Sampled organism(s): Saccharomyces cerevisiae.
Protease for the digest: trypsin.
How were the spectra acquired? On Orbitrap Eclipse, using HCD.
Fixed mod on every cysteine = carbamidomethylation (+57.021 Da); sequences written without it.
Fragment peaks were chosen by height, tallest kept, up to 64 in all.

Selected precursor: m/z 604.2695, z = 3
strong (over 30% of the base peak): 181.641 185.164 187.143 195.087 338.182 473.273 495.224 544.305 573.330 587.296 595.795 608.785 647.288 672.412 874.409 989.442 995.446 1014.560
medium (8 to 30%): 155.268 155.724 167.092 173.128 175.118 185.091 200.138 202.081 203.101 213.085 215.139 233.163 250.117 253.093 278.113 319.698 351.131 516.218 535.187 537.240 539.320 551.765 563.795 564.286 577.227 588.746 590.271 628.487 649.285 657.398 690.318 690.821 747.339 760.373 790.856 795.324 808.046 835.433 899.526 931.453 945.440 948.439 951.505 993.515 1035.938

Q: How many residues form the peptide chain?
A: 15 residues.

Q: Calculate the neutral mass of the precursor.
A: 1809.787 Da, found by subtracting 1.00728 from the m/z and multiplying the difference by 3.

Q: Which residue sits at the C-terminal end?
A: R (arginine).

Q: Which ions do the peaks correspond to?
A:
175.118 y1
203.101 a2
213.085 b2-H2O
338.182 y2
495.224 y8++
551.765 y9++
577.227 b5-H2O
590.271 y4
608.785 y10++
647.288 y5
690.318 y11++
690.821 y11++ 13C
747.339 y12++
760.373 y6
790.856 y13++
874.409 y7
989.442 y8

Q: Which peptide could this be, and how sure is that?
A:
1) ETSNYNIDNLGHDYR, firm

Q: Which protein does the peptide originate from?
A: GPI ethanolamine phosphate transferase 3 (GPI13, Q07830), residues 325 to 339.

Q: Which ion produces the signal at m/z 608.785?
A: The signal at m/z 608.785 is annotated y10++: the last 10 residues (NIDNLGHDYR), charge 2+.